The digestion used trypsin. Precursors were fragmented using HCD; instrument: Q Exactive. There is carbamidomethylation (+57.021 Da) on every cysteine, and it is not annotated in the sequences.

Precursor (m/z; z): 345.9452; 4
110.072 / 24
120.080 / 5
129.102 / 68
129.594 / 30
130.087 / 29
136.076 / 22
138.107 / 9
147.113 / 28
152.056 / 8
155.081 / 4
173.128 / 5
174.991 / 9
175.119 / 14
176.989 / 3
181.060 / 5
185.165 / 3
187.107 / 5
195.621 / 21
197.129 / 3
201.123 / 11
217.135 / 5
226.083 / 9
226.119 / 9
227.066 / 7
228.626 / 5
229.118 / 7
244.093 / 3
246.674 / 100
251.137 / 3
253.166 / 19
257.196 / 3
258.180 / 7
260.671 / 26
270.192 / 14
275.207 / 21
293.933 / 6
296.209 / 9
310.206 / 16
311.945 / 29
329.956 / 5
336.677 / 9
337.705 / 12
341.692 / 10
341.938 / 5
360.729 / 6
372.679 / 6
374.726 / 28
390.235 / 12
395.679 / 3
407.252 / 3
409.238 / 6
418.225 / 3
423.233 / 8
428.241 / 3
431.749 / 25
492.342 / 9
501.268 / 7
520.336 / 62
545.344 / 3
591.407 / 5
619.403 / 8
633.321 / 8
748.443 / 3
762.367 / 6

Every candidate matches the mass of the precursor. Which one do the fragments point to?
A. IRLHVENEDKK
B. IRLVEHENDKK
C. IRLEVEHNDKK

A, which is IRLHVENEDKK.

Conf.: near certain, 99%
Interpreted peaks:
m/z 147.113: y1
m/z 275.207: y2
m/z 138.107: y2 2+
m/z 390.235: y3
m/z 195.621: y3 2+
m/z 633.321: y5
m/z 762.367: y6
m/z 423.233: y10 3+
m/z 270.192: b2
m/z 520.336: b4
m/z 260.671: b4 2+
m/z 619.403: b5
m/z 310.206: b5 2+
m/z 748.443: b6
m/z 374.726: b6 2+
m/z 431.749: b7 2+
m/z 129.102: y1-H2O
m/z 130.087: y1-NH3
m/z 257.196: y2-H2O
m/z 258.180: y2-NH3
m/z 129.594: y2-NH3 2+
m/z 187.107: y3-NH3 2+
m/z 501.268: y4-H2O
m/z 251.137: y4-H2O 2+
m/z 372.679: y6-H2O 2+
m/z 253.166: b2-NH3
m/z 492.342: a4
m/z 591.407: a5
m/z 341.692: p-NH3 4+
m/z 201.123: int VE-CO
m/z 226.083: int EN-H2O
m/z 229.118: int VE
m/z 244.093: int EN
m/z 407.252: int RLH
m/z 110.072: imm H